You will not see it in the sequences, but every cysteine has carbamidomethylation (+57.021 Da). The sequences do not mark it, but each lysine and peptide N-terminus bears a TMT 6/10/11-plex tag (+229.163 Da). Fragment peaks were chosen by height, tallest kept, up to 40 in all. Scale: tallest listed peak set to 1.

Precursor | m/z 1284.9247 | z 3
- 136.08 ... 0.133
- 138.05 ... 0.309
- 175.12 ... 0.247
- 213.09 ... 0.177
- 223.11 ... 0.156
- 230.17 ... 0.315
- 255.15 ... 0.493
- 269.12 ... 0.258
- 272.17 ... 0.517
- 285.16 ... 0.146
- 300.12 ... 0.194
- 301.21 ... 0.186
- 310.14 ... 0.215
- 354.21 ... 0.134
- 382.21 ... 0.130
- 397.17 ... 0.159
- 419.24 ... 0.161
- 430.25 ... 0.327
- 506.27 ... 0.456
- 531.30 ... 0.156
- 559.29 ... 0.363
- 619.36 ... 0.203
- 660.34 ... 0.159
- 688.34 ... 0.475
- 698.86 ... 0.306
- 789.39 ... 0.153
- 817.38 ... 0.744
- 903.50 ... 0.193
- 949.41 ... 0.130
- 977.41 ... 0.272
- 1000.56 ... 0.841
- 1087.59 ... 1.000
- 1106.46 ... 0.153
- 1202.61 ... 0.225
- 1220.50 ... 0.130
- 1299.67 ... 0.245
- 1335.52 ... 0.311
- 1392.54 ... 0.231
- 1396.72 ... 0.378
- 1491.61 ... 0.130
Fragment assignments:
- 136.08: imm. Y
- 175.12: y1
- 213.09: int(PD)
- 230.17: tag ion
- 255.15: y2-NH3
- 269.12: int(PGN)
- 272.17: y2
- 285.16: int(GNL)
- 300.12: int(PDS)
- 301.21: b1
- 310.14: int(PPD)
- 382.21: int(PGNL)
- 397.17: int(PPDS)
- 419.24: y3
- 430.25: b2
- 506.27: y4
- 531.30: a3
- 559.29: b3
- 619.36: y5
- 660.34: a4
- 688.34: b4
- 698.86: y13²⁺
- 789.39: a5
- 817.38: b5
- 903.50: y8
- 949.41: a6
- 977.41: b6
- 1000.56: y9
- 1087.59: y10
- 1106.46: b7
- 1202.61: y11
- 1220.50: b8
- 1299.67: y12
- 1335.52: b9
- 1392.54: b10
- 1396.72: y13
- 1491.61: b11
First choice: AEEEECENDGVGGGLLCSYGTPPDSPGNLLSFPR (almost certain, 99%)
Chemical formula: C160[13C]4H251N42[15N]O60S2 | Theoretical neutral mass: 3851.7457 Da | Precursor error: +1.7 ppm | Bond coverage: 22 of 33 | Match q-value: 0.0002 | Protein match: Phosphatidylinositol 5-phosphate 4-kinase type-2 beta (Pip4k2b, O88377) | Order taken from the database: G12-T21, G27-L29

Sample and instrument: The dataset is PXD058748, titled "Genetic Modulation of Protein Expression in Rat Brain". This one is from Rattus norvegicus. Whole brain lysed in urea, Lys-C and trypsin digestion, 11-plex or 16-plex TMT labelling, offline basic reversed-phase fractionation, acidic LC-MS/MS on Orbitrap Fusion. Recorded for this sample: material: whole brain. The digestion used trypsin. Measured on Orbitrap Fusion (HCD).